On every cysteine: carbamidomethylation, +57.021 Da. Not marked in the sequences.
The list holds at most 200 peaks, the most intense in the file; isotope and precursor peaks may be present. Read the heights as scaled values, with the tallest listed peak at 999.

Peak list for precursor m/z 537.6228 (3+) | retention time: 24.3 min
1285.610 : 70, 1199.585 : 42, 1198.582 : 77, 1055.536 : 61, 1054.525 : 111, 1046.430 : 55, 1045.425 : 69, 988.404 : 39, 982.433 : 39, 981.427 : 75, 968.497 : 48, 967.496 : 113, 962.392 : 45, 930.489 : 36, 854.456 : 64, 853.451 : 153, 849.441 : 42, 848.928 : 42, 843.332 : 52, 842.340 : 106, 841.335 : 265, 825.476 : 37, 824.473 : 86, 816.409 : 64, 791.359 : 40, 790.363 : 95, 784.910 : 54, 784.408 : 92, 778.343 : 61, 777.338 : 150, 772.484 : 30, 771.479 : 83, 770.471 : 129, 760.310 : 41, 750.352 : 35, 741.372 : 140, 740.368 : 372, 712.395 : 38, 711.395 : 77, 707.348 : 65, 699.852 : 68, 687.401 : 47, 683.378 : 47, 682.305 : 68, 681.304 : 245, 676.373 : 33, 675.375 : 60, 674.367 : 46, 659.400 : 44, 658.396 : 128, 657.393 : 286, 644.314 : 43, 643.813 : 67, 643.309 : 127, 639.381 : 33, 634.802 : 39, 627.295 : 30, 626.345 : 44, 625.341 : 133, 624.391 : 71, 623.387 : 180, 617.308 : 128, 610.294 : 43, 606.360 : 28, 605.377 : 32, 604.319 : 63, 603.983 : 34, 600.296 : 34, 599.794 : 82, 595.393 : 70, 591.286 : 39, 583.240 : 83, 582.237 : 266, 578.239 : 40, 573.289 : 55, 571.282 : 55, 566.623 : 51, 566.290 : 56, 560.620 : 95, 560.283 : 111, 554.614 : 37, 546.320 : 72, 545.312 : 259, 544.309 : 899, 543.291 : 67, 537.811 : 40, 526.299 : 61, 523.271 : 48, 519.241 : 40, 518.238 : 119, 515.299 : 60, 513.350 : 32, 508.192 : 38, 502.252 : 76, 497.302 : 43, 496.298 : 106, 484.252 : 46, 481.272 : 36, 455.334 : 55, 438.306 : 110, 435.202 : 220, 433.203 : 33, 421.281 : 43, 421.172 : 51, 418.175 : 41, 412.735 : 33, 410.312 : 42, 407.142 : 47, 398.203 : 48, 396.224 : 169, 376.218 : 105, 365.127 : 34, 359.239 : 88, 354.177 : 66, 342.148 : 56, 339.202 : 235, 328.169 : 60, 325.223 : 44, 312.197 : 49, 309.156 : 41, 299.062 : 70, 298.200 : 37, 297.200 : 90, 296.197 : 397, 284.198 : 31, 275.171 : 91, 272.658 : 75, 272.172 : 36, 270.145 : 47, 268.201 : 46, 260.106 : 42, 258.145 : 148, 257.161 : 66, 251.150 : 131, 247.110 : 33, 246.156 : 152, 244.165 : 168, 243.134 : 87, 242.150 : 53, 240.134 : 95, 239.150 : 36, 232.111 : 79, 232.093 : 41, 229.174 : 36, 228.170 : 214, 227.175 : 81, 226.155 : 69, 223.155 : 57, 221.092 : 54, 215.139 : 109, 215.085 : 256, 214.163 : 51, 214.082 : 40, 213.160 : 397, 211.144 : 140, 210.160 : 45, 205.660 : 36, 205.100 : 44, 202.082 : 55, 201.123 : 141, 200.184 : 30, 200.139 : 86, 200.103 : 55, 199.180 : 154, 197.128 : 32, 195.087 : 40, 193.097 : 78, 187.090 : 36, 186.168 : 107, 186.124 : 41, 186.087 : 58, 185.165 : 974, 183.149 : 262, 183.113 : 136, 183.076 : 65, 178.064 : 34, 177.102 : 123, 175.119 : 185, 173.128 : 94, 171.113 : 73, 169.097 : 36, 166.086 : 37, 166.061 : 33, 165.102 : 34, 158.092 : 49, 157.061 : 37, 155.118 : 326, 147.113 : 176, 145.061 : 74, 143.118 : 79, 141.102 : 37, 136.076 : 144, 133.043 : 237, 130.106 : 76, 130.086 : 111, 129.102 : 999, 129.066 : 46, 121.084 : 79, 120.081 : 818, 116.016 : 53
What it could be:
- VILSGSSNIDEHIAR | 99%
Mods: none | Molecular formula: C68H115N21O24 | Monoisotopic mass: 1609.8424 Da | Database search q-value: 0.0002 | From protein: Type IV pilus assembly protein PilM (Cthe_0656, A3DD62) | Neutral mass: 1609.847 Da | Order not fixed by the main ion series: V1-I2
Matched peaks: 175.119 = y1; 246.156 = y2; 359.239 = y3; 496.298 = y4; 625.341 = y5; 740.368 = y6; 853.451 = y7; 967.496 = y8; 484.252 = y8^2; 1054.525 = y9; 571.282 = y10^2; 1198.582 = y11; 599.794 = y11^2; 1285.610 = y12; 643.309 = y12^2; 699.852 = y13^2; 213.160 = b2; 158.092 = y1-NH3; 591.286 = y11-NH3^2; 634.802 = y12-NH3^2; 185.165 = a2; 214.082 = internal-SGS-H2O; 232.093 = internal-SGS; 240.134 = internal-LSG-H2O; 258.145 = internal-LSG; 186.168 = a2+i; 214.163 = b2+i; 497.302 = y4+i; 600.296 = y11^2+i; 626.345 = y5+i; 643.813 = y12^2+i; 644.314 = y12^2+2i; 741.372 = y6+i; 854.456 = y7+i; 968.497 = y8+i; 1055.536 = y9+i; 1199.585 = y11+i

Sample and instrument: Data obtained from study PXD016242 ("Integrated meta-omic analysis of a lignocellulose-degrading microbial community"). The peptides come from proteins digested with trypsin. The mass spectrometer used was Q Exactive, with HCD as the fragmentation method.